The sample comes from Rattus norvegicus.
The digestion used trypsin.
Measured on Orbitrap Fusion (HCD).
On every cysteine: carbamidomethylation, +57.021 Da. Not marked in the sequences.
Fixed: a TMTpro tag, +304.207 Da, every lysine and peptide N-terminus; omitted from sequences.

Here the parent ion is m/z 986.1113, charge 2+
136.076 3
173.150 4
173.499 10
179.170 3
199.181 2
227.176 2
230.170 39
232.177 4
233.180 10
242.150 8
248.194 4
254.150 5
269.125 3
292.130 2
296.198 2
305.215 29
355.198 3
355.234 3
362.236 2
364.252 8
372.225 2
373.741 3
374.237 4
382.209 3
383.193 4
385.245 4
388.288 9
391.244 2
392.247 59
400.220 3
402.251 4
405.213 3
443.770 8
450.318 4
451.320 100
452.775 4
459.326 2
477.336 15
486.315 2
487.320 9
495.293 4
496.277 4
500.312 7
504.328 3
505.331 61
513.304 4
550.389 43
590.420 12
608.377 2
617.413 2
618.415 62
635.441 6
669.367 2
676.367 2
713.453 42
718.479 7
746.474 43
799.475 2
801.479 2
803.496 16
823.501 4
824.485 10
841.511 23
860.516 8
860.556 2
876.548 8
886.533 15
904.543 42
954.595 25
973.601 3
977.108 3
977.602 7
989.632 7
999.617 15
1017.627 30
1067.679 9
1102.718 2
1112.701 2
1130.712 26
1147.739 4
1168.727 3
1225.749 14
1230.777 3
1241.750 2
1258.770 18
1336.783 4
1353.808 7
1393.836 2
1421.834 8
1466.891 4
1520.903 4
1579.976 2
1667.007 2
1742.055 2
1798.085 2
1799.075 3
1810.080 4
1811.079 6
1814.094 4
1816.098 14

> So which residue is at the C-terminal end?
Lysine, K.

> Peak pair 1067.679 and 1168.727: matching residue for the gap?
Gap 101.048: threonine (T), residue mass 101.048.

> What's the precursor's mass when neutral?
A neutral mass of 1970.208 Da follows from (m/z − 1.00728) × 2.

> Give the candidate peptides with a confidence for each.
SLLQGTILQYVK, almost certain

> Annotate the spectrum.
136.076: imm. Y, 199.181: int(LL-CO), 227.176: int(LL), 242.150: int(LQ), 292.130: int(QY), 305.215: cleaved tag, 355.234: int(LLQ), 364.252: a1, 385.245: int(GTIL), 392.247: b1, 400.220: int(LQGT), 405.213: int(LQY), 451.320: y1, 477.336: a2, 487.320: b2-H2O, 505.331: b2, 550.389: y2, 590.420: a3, 618.415: b3, 713.453: y3, 718.479: a4, 746.474: b4, 803.496: b5, 823.501: y4-H2O, 824.485: y4-NH3, 841.511: y4, 876.548: a6, 886.533: b6-H2O, 904.543: b6, 954.595: y5, 977.108: parent-H2O++, 977.602: parent-NH3++, 989.632: a7, 999.617: b7-H2O, 1017.627: b7, 1067.679: y6, 1102.718: a8, 1112.701: b8-H2O, 1130.712: b8, 1168.727: y7, 1225.749: y8, 1230.777: a9, 1241.750: b9-NH3, 1258.770: b9, 1336.783: y9-NH3, 1353.808: y9, 1393.836: a10, 1421.834: b10, 1466.891: y10, 1520.903: b11, 1579.976: y11

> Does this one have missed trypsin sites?
No, none.

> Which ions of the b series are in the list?
b1, b2, b3, b4, b5, b6, b7, b8, b9, b10 and b11.

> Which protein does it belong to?
Cytoplasmic FMR1-interacting protein (Cyfip2, A0A0G2JT63), residues 963 to 974; number of other genes with the same peptide: 1.

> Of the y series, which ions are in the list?
y1, y2, y3, y4, y5, y6, y7, y8, y9, y10 and y11.